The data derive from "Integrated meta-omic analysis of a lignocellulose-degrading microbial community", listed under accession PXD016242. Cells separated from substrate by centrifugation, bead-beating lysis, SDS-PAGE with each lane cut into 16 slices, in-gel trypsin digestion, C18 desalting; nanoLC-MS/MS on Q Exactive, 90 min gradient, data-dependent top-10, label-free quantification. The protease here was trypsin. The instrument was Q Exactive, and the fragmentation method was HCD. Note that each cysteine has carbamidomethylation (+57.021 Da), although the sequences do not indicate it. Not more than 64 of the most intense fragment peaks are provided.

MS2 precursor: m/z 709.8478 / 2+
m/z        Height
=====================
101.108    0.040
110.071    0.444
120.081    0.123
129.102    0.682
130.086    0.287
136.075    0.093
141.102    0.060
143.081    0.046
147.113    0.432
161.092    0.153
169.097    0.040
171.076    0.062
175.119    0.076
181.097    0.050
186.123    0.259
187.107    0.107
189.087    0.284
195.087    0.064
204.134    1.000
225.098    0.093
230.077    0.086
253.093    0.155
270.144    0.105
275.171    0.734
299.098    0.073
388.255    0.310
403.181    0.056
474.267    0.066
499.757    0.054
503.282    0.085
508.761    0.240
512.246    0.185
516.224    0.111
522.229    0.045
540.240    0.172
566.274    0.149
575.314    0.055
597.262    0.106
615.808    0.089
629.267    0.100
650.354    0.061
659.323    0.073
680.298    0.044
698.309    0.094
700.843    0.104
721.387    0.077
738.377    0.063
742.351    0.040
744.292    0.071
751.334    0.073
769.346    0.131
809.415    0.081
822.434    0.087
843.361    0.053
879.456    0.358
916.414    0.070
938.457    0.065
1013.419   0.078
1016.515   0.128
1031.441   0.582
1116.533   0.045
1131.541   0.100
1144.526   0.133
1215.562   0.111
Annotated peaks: 147.113 (y1) | 204.134 (y2) | 275.171 (y3) | 388.255 (y4) | 503.282 (y5) | 650.354 (y6) | 721.387 (y7) | 822.434 (y8) | 879.456 (y9) | 1016.515 (y10) | 508.761 (y10 2+) | 1131.541 (y11) | 566.274 (y11 2+) | 615.808 (y12 2+) | 659.323 (y13 2+) | 189.087 (b2) | 403.181 (b4) | 540.240 (b5) | 597.262 (b6) | 698.309 (b7) | 769.346 (b8) | 916.414 (b9) | 1031.441 (b10) | 516.224 (b10 2+) | 1144.526 (b11) | 1215.562 (b12) | 129.102 (y1-H2O) | 130.086 (y1-NH3) | 186.123 (y2-H2O) | 187.107 (y2-NH3) | 499.757 (y10-H2O 2+) | 171.076 (b2-H2O) | 270.144 (b3-H2O) | 522.229 (b5-H2O) | 680.298 (b7-H2O) | 751.334 (b8-H2O) | 161.092 (a2) | 512.246 (a5) | 1116.533 (a11) | 700.843 (p-H2O 2+) | 195.087 (internal-HG) | 225.098 (internal-DH-CO) | 253.093 (internal-DH) | 101.108 (imm(K)) | 110.071 (imm(H)) | 120.081 (imm(F))
Ranked matches: {"TSVDHGTAFDIAGK": "near certain"}
PTMs: none
Monoisotopic mass: 1417.6838 Da
Precursor error: -1.9 ppm
Bond coverage: 13 of 13
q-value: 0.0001
Precursor neutral mass: 1417.681 Da